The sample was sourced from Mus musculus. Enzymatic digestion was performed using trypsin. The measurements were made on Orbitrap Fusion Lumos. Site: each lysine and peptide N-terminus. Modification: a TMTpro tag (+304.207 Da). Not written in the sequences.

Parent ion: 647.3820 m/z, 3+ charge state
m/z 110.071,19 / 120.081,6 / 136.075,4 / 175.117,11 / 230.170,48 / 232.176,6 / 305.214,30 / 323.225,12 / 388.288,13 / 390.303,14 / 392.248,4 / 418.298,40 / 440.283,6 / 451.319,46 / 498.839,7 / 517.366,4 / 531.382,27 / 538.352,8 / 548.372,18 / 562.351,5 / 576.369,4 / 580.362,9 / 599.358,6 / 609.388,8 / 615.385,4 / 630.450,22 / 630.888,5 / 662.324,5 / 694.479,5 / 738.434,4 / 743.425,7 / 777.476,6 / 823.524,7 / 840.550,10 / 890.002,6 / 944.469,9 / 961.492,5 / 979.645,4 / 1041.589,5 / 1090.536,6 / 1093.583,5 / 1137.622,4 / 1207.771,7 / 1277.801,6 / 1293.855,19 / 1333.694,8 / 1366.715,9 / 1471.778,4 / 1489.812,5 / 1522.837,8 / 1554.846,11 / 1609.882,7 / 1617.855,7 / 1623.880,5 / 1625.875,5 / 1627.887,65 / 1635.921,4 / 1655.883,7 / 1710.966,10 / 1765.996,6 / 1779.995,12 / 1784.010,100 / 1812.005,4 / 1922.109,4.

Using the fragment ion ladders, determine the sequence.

With a charge of 3+, the precursor at m/z 647.3820 amounts to 1939.124 Da as a neutral molecule.

y series, C-terminal end first, starting from the mass of water plus a proton (19.018):
y1 451.319: +432.301 = K(+304.21)
y2 580.362: +129.043 = E
y3 743.425: +163.063 = Y
y? 961.492: +218.067 = a gap that fits A + M(+15.99), or M + S (order open)
y? 1090.536: +129.044 = E
y? 1522.837: +432.301 = K(+304.21)
How far from the last y ion to MH+? 417.29 = L/I with the terminal +304.21

The b ladder begins at 1.007 (a proton) and is read from the N-terminus:
b1 418.298: +417.291 = L/I with the terminal +304.21
b3 979.645: +561.347 = a gap that fits E + K(+304.21) (order open)
b? 1489.812: +510.167 = a gap, not read here
Step from the last b ion to MH+ less water: 432.31 = K(+304.21)

Partial sequence: LKE{218.067}YEK. Each L may be isoleucine.

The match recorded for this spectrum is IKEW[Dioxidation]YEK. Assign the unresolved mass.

W[Dioxidation] weighs 218.069, for the gap of 218.067.
The whole peptide comes to 1939.124 Da, against 1939.124 measured.

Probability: 0.90
Fragment ions:
m/z 136.075: immonium Y
m/z 305.214: tag ion
m/z 390.303: a1
m/z 418.298: b1
m/z 451.319: y1
m/z 562.351: y2-H2O
m/z 580.362: y2
m/z 599.358: b4^2
m/z 743.425: y3
m/z 944.469: y4-NH3
m/z 961.492: y4
m/z 979.645: b3
m/z 1090.536: y5
m/z 1489.812: b6
m/z 1522.837: y6